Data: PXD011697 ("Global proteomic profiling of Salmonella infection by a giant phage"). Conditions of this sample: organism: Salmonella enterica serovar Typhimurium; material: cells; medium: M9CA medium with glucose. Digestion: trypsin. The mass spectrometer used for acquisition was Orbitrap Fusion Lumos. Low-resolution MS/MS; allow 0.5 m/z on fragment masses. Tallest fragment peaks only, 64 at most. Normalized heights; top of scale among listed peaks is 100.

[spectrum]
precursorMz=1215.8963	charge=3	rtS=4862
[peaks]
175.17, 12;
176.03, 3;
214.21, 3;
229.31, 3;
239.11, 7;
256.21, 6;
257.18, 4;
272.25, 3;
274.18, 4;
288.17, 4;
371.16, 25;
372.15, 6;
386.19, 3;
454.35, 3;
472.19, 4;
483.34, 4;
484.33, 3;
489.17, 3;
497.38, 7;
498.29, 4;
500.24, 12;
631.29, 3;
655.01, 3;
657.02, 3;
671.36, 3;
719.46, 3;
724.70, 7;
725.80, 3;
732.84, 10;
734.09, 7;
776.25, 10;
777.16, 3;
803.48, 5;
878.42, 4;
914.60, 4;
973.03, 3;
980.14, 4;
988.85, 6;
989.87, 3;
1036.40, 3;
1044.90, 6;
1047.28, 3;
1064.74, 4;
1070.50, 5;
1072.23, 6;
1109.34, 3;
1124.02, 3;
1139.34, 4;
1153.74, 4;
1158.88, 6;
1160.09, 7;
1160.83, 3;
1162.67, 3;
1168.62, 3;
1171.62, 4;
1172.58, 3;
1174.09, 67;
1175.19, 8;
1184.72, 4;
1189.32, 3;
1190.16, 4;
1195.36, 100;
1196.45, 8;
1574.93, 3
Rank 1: VRDEFETFFHRPQTLALGVC(cam)NGC(cam)QM(ox)M(ox)SNLR
Est. probability: 0.90
Precursor error: -2.0 ppm; Matched intensity: 21%
Interpreted peaks: [(175.17, "y1"), (239.11, "b2-NH3"), (256.21, "b2"), (288.17, "y2"), (371.16, "b3"), (372.15, "b3 M+1"), (500.24, "b4"), (732.84, "b11²⁺"), (776.25, "b6"), (777.16, "b6 M+1"), (1171.62, "b9"), (1172.58, "b9 M+1")]